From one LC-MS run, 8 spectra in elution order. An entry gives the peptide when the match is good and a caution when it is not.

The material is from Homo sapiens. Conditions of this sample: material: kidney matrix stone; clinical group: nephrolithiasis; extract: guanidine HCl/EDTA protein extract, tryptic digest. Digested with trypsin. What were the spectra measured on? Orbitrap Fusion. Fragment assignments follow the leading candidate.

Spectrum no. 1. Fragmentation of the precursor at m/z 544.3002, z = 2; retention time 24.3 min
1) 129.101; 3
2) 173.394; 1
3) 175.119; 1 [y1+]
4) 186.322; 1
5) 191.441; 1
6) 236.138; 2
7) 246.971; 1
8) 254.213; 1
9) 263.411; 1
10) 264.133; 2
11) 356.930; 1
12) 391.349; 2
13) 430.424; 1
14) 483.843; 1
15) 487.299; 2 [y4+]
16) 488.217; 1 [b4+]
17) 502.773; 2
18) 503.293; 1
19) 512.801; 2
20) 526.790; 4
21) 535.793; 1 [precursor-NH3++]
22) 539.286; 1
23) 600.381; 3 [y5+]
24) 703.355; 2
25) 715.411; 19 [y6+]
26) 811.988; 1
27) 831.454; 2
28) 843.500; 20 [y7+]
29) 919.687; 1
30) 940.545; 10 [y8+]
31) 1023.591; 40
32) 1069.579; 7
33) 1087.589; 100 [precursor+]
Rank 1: M[Oxidation]PKDIQLAR, almost certain, 99%
Precursor mass error: +0.3 ppm
Termini: one end was not made by the enzyme

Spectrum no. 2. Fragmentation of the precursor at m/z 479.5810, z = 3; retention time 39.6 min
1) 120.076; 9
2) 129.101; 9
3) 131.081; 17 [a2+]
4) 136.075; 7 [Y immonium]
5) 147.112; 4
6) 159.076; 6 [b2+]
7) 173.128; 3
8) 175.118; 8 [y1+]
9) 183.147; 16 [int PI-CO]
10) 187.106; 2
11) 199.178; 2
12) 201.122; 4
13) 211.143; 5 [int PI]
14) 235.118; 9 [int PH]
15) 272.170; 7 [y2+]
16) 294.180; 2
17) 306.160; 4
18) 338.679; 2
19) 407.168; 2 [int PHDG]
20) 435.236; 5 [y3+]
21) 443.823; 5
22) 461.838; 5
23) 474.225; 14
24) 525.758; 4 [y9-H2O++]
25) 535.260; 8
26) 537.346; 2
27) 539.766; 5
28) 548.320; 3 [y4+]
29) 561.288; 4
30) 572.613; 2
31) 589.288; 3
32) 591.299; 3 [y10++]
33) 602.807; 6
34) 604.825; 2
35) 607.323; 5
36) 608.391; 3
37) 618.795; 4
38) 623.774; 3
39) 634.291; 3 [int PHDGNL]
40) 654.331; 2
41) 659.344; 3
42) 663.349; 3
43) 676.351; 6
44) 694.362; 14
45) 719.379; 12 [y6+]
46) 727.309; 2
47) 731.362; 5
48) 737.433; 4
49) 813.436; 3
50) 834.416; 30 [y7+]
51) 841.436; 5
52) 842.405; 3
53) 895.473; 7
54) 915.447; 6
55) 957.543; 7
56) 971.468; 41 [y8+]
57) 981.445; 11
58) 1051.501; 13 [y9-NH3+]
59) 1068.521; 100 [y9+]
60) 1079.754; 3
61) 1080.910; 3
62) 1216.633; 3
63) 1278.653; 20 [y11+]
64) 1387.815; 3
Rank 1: SAPIPHDGNLYPR, almost certain, 99%
Precursor mass error: +0.2 ppm
Species: Homo sapiens
Termini: one end was not made by the enzyme

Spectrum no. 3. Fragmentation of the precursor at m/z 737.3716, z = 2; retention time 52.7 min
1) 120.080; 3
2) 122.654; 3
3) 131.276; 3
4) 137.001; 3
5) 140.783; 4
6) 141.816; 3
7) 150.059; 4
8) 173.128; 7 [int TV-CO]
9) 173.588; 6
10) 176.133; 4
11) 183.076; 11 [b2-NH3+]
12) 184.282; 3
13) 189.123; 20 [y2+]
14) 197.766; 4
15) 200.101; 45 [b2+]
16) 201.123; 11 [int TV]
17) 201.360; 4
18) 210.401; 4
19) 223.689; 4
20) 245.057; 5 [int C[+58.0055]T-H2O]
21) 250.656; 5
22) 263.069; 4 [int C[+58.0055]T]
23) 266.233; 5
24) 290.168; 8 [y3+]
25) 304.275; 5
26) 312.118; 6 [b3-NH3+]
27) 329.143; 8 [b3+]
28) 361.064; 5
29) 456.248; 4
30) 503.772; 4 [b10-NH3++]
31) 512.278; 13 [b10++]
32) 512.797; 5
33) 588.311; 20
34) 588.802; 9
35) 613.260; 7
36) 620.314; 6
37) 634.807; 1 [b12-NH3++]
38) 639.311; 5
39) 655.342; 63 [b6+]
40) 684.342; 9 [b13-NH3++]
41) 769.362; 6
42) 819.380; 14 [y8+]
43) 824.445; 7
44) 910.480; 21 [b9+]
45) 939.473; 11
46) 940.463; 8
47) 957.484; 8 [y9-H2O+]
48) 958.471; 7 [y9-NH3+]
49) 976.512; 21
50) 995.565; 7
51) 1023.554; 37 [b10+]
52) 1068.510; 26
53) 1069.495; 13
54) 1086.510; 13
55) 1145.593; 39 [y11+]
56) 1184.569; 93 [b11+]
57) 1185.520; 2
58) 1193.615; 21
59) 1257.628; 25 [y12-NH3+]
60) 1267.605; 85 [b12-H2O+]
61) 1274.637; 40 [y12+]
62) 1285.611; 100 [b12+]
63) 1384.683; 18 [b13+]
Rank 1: AQEGLRPGTLC[+58.0055]TVA, highly likely, 90%
Species: Homo sapiens

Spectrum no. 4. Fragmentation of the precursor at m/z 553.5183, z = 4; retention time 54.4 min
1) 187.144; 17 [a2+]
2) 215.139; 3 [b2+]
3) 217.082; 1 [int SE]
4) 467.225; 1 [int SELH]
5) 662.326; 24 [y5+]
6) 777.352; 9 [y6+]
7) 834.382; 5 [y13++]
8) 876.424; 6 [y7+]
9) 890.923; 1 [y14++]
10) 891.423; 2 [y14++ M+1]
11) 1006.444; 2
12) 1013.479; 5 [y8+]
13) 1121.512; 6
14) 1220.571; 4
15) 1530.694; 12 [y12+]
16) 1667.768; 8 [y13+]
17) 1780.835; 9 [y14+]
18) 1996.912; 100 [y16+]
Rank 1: TLSELHC[+58.0055]DKLHVDPENFR, highly likely, 90%
Species: Homo sapiens

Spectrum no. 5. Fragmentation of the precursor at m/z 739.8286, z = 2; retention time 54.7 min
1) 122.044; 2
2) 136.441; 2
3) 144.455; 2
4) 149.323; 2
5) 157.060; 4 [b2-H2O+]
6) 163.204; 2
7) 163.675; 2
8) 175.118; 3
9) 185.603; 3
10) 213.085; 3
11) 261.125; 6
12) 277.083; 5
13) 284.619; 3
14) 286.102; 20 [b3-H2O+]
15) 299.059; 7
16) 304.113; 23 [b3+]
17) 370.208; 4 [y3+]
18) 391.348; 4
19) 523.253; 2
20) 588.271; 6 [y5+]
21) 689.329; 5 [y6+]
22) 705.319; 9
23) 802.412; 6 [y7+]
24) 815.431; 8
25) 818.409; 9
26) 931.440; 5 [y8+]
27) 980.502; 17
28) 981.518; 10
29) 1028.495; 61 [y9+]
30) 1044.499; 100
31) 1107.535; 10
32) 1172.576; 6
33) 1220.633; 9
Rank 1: SSEM[Oxidation]PELTSMHTL, about even, 55%; SSEMPELTSM[Oxidation]HTL, about even, 40%
These differ only in where the modification sits.
Species: Homo sapiens

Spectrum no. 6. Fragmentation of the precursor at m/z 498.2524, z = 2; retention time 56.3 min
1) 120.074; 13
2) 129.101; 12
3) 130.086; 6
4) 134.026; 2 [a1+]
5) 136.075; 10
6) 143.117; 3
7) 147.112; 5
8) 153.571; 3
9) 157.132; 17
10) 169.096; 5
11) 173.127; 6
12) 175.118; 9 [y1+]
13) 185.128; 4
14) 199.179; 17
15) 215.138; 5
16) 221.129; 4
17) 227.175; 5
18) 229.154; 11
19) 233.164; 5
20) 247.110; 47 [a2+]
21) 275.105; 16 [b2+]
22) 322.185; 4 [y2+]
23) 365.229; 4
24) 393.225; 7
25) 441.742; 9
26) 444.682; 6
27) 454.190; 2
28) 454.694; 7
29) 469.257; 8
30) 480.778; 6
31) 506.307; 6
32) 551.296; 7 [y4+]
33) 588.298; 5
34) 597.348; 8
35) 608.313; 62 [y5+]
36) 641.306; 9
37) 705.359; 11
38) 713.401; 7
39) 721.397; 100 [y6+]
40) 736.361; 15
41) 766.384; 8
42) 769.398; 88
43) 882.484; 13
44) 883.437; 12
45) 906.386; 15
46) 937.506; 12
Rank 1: C[+58.0055]IIGTQFR, more likely than not, 80%

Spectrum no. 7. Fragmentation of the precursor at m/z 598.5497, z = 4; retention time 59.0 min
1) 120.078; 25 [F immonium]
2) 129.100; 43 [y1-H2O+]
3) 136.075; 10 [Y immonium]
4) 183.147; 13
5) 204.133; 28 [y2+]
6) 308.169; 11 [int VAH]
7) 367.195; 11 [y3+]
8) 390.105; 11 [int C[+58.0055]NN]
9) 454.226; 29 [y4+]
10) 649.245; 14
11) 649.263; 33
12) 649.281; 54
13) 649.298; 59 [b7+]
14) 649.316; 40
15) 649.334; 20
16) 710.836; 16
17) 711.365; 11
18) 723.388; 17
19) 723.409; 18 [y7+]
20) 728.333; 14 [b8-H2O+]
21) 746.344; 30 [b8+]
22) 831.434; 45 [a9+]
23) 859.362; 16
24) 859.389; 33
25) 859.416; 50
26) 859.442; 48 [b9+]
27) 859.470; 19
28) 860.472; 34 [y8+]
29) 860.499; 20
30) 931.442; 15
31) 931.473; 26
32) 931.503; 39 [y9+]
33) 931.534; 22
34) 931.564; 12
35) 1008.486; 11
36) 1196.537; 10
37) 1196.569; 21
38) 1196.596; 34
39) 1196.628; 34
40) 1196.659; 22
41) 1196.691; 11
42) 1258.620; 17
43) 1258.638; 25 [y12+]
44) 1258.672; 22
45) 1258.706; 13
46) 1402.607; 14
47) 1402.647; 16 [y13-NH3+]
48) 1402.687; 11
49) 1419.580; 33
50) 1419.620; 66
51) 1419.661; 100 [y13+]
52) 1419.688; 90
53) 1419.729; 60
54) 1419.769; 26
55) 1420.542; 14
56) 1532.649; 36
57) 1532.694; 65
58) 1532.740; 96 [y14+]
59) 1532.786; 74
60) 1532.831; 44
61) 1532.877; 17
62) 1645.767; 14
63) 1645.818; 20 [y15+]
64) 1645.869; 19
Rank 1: FKGDSGGPLLC[+58.0055]NNVAHGIVSYGK, highly likely, 90%
Species: Homo sapiens

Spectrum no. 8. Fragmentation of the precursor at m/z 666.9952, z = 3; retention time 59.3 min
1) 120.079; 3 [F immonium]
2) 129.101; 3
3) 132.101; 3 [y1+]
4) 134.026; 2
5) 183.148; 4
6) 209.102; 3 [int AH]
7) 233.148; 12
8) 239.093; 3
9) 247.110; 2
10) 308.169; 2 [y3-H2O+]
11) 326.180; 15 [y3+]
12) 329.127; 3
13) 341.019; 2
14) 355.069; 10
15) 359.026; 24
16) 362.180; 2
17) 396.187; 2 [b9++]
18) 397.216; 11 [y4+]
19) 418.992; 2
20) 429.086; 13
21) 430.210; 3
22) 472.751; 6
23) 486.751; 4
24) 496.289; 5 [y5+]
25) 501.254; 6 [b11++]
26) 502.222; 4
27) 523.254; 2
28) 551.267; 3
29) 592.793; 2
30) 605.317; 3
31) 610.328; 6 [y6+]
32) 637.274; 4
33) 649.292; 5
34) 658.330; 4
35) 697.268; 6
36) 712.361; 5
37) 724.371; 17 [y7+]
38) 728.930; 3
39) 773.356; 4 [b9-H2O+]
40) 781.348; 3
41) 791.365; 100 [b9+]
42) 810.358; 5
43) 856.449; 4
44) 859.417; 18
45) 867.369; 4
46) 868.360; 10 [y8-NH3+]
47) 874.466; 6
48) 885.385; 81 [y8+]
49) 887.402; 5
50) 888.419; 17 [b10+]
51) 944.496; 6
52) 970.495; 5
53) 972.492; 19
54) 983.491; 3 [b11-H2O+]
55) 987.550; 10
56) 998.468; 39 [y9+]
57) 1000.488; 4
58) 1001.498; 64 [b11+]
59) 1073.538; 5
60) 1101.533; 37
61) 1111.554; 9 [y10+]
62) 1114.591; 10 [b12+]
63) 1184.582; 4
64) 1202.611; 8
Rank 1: AAFKGDSGGPLLC[+58.0055]NNVAHGI, highly likely, 90%
Species: Homo sapiens